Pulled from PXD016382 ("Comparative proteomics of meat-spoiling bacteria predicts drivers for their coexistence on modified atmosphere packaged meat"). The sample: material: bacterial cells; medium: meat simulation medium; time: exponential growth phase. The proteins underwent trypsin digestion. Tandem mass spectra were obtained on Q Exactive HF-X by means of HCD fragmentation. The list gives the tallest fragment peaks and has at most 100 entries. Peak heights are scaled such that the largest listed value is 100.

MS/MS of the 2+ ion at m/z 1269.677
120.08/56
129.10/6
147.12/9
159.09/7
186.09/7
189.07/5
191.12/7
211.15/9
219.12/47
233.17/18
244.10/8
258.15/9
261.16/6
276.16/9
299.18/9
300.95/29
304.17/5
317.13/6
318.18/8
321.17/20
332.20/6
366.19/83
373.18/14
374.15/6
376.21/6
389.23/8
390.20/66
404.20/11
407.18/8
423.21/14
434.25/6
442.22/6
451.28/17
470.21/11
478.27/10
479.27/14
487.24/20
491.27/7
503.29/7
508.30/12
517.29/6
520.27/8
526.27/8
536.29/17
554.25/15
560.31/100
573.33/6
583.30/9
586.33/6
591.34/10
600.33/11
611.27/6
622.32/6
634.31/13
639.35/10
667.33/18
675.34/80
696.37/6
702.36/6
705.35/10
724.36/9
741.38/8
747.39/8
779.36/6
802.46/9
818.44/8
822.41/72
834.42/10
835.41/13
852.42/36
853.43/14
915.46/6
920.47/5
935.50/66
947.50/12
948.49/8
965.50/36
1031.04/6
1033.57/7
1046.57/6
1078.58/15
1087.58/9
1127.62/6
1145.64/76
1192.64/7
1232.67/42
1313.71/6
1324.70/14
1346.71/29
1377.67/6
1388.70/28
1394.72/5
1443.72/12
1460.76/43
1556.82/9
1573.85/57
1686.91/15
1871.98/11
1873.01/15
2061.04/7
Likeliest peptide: FAFIGMGQILNNSPILFDGINEK
Estimated confidence: 0.99
Mods: none; Monoisotopic mass: 2537.2988 Da; Backbone bonds with an ion: 20 of 22; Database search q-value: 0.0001; Observed mass: 2537.339 Da; Residues whose order the peaks leave open: F1-A2, P14-I15
Explained peaks: 147.12 y1+, 276.16 y2+, 390.20 y3+, 503.29 y4+, 560.31 y5+, 675.34 y6+, 822.41 y7+, 935.50 y8+, 1145.64 y10+, 1232.67 y11+, 1346.71 y12+, 1460.76 y13+, 1573.85 y14+, 1686.91 y15+, 219.12 b2+, 366.19 b3+, 479.27 b4+, 536.29 b5+, 667.33 b6+, 724.36 b7+, 852.42 b8+, 965.50 b9+, 1078.58 b10+, 1192.64 b11+, 129.10 y1-H2O+, 258.15 y2-H2O+, 373.18 y3-NH3+, 1127.62 y10-H2O+, 1443.72 y13-NH3+, 1556.82 y14-NH3+, 834.42 b8-H2O+, 947.50 b9-H2O+, 948.49 b9-NH3+, 191.12 a2+, 451.28 a4+, 508.30 a5+, 186.09 int. GQ, 189.07 int. GM, 211.15 int. PI, 233.17 int. FI-CO, 244.10 int. NE, 261.16 int. FI, 299.18 int. GQI, 317.13 int. MGQ, 318.18 int. FIG, 332.20 int. AFI, 374.15 int. GMGQ, 389.23 int. AFIG, 586.33 int. PILFD, 120.08 imm F